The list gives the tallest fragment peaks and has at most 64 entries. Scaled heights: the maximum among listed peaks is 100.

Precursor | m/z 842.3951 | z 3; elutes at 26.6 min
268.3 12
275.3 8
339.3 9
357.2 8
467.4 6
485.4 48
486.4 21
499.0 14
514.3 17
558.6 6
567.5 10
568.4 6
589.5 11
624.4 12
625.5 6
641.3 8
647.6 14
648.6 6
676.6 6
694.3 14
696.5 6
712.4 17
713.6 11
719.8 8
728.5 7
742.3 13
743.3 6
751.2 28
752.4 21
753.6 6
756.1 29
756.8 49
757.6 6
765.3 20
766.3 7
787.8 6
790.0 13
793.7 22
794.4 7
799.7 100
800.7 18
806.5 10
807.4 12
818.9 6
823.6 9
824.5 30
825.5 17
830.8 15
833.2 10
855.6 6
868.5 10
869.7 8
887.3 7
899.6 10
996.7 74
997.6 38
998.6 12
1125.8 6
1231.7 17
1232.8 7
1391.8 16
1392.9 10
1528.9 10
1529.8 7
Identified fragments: 275.3 = y(2) +QK | 589.5 = y(5) +TGR | 752.4 = y(6) +Y | 899.6 = y(7) +F | 996.7 = y(8) +P | 499.0 = y(8)²⁺ | 567.5 = y(9)²⁺ +H | 647.6 = y(10)²⁺ +C(+57.02) | 514.3 = b(4) | 742.3 = b(6) +VE | 855.6 = b(7) +I | 1231.7 = b(10) +C(+57.02)SE | 1391.8 = b(11) +C(+57.02) | 696.5 = b(11)²⁺ | 1528.9 = b(12) +H | 765.3 = b(12)²⁺ | 887.3 = b(14)²⁺ +PF | 1125.8 = b(18)²⁺ | 743.3 = b(6) isotope | 753.6 = y(6) isotope | 997.6 = y(8) isotope | 1232.8 = b(10) isotope | 1392.9 = b(11) isotope | 1529.8 = b(12) isotope
Peptide: EEVRVEIC(+57.02)SEC(+57.02)HPFYTGRQK at M+1
Conf.: medium
Measured neutral mass: 2524.163 Da (M+1 peak)

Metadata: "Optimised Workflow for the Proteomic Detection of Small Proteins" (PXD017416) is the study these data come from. The sample originates from Bacillus subtilis subsp. subtilis str. 168. Sample conditions: strain: 168 trp+; material: cells (intracellular proteins); extract: Lys-C digest; method: LTQ Orbitrap Elite, CID. The fragments were produced by CID. Fragment tolerance: 0.5 m/z.